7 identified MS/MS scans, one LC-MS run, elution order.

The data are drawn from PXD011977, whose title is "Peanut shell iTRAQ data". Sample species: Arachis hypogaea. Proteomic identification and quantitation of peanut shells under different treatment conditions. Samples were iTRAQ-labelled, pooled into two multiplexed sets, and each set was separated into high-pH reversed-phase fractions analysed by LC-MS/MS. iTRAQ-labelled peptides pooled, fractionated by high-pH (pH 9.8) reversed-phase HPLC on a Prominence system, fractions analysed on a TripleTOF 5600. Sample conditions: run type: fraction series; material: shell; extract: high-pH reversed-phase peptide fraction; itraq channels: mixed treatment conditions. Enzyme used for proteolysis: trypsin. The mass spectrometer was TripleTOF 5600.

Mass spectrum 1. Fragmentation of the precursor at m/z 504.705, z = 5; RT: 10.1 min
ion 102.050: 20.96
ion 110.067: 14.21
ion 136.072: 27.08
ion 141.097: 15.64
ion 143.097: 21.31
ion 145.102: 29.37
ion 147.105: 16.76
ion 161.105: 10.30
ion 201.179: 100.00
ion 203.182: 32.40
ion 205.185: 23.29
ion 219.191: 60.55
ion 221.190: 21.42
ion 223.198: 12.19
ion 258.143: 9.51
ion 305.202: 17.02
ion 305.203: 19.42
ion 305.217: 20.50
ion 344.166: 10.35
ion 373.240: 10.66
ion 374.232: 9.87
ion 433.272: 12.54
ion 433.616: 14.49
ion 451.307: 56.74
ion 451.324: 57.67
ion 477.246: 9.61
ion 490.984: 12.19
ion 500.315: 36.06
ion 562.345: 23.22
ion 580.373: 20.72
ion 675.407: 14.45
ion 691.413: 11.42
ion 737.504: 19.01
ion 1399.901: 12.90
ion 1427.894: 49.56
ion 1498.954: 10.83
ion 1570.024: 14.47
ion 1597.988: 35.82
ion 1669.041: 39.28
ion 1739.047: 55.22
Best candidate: (+304.21)-K(+304.21)K(+304.21)EEAVAAAEEK(+304.21)
Estimated confidence: 98%
Lower-ranked matches: none
Cleavages seen: 7 of 11
Assignments: 433.616 b3+++, 451.324 y1, 500.315 b5+++, 562.345 y2-H2O, 737.504 b1, 1399.901 a4, 1427.894 b4, 1498.954 b5, 1597.988 b6, 1669.041 b7

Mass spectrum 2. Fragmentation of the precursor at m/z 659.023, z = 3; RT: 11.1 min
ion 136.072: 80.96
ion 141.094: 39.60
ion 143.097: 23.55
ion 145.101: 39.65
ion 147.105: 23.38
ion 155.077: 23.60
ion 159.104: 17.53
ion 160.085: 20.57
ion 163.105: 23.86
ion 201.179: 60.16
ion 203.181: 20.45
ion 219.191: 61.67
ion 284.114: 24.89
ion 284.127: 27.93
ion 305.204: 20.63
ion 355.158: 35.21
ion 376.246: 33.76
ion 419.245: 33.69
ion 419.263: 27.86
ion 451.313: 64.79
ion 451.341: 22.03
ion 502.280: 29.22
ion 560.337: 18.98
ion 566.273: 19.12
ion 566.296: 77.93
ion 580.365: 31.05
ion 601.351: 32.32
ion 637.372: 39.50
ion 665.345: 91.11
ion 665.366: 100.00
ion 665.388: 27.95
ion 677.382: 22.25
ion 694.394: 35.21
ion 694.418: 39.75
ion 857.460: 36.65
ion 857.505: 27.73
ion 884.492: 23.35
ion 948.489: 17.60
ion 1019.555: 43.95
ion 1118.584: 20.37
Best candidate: (+304.21)-NM(+15.99)VPGEAVYNEK(+304.21)
Estimated confidence: 99%
Lower-ranked matches: none
Cleavages seen: 8 of 11
Assignments: 284.127 PGE internal, 419.263 b1, 451.313 y1, 566.296 b2, 580.365 y2, 637.372 a3, 665.366 b3, 677.382 y3-NH3, 694.394 y3, 857.460 y4, 948.489 b6, 1118.584 b8

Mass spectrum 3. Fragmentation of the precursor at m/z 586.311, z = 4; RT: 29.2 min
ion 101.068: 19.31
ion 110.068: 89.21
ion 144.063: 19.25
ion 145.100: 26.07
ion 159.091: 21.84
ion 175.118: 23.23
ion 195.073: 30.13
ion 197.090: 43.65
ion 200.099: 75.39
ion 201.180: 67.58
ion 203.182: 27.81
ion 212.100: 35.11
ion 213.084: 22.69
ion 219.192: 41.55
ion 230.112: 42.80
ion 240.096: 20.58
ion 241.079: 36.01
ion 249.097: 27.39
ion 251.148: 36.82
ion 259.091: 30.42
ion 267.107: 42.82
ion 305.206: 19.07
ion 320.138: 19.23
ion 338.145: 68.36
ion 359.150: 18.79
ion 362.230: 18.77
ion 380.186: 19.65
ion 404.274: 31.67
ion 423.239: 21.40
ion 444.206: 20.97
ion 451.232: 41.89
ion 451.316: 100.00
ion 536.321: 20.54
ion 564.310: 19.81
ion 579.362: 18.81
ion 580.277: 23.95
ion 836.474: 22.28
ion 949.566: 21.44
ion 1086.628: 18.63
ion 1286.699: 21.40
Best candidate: (+42.01)-TAQTQEELLAEHLEQQK(+304.21)
Estimated confidence: 90%
Lower-ranked matches: none
Cleavages seen: 7 of 16
Assignments: 144.063 b1, 197.090 b2-H2O, 338.145 AEH internal, 444.206 b4, 451.232 LAEH internal, 451.316 y1, 836.474 y4, 949.566 y5, 1086.628 y6, 1286.699 y8

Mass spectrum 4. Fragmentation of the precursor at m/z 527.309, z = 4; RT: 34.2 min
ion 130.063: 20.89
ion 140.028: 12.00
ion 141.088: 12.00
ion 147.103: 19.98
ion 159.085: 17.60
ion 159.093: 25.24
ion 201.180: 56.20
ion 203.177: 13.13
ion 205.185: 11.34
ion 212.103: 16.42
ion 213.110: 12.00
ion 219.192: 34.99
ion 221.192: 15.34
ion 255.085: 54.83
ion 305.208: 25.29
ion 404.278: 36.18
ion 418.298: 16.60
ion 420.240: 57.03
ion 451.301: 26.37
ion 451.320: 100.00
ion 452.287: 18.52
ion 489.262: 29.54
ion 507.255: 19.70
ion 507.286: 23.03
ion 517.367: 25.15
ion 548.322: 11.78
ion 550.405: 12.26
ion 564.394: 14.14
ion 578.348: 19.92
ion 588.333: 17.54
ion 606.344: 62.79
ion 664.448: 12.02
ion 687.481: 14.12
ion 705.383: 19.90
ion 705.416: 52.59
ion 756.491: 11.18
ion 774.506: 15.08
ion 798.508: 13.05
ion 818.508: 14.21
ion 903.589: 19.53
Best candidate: (+304.21)-DSVVLLGGPNWNVK(+304.21)
Estimated confidence: 90%
Lower-ranked matches: none
Cleavages seen: 7 of 13
Assignments: 159.093 W immonium, 212.103 GGP internal, 420.240 b1, 451.320 y1, 489.262 b2-H2O, 578.348 a3, 588.333 y8++, 606.344 b3, 664.448 y3, 705.416 b4, 818.508 b5

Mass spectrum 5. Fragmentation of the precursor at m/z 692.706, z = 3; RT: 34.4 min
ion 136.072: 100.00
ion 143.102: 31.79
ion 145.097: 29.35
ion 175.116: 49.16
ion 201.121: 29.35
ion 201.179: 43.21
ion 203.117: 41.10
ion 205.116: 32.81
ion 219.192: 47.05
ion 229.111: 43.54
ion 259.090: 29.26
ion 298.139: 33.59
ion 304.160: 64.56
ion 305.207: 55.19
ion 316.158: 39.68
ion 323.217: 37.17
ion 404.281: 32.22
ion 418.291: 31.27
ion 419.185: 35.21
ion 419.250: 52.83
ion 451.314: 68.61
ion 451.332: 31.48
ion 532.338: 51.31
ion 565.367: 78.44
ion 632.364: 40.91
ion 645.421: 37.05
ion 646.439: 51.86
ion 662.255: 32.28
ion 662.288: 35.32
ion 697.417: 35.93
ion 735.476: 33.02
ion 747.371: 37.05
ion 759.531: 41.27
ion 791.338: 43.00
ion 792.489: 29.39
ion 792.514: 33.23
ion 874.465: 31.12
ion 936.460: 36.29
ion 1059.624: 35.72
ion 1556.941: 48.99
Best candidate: (+304.21)-LFIGGVSYSTDEQSLR
Estimated confidence: 90%
Lower-ranked matches: none
Cleavages seen: 6 of 15
Assignments: 175.116 y1, 418.291 b1, 565.367 b2, 735.476 b4, 747.371 y6, 792.489 b5

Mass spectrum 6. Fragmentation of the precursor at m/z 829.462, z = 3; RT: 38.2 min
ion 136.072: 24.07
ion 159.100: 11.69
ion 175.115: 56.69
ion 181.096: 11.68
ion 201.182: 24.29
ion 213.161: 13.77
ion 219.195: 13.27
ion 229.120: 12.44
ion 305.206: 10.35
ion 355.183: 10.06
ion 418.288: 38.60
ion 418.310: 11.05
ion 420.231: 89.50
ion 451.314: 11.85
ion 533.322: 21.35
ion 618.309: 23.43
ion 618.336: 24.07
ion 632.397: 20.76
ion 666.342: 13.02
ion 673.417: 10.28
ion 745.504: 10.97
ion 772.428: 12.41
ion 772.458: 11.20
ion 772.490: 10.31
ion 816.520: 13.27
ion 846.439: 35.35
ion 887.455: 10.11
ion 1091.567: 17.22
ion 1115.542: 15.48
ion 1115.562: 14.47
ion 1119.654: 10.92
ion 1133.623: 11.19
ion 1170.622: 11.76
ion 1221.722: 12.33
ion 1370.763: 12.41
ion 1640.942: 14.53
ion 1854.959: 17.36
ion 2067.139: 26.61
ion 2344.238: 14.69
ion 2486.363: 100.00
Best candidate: (+304.21)-DIVLALATNRPGDLDSAVADR
Estimated confidence: 90%
Lower-ranked matches: none
Cleavages seen: 7 of 20
Assignments: 181.096 y3++, 533.322 b2, 632.397 b3, 816.520 b5, 846.439 y8, 1115.542 y11, 1640.942 b13, 2067.139 y20, 2486.363 prec

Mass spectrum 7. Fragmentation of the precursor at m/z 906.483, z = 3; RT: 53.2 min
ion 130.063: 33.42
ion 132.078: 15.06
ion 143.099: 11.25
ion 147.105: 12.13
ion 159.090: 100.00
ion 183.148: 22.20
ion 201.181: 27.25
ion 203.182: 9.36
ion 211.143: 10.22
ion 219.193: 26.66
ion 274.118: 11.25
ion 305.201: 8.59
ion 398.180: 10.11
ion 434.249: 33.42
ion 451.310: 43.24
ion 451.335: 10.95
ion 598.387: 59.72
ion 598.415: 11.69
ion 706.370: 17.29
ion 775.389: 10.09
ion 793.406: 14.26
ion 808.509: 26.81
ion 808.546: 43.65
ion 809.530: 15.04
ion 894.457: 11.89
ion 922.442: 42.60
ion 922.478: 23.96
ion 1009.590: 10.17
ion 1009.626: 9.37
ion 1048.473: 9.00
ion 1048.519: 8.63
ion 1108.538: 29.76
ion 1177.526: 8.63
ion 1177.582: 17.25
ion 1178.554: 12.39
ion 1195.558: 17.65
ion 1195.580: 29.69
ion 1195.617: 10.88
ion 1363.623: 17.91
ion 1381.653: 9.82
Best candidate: (+304.21)-ETGNSEWSWLDVSNPIFK(+304.21)
Estimated confidence: 99%
Lower-ranked matches: none
Cleavages seen: 11 of 17
Assignments: 159.090 W immonium, 183.148 PI-CO internal, 211.143 PI internal, 274.118 WS internal, 434.249 b1, 451.310 y1, 598.387 y2, 706.370 b4, 775.389 b5-H2O, 793.406 b5, 808.509 y4, 922.442 b6, 1009.590 y6, 1108.538 b7, 1177.526 b8-H2O, 1195.558 b8, 1363.623 b9-H2O, 1381.653 b9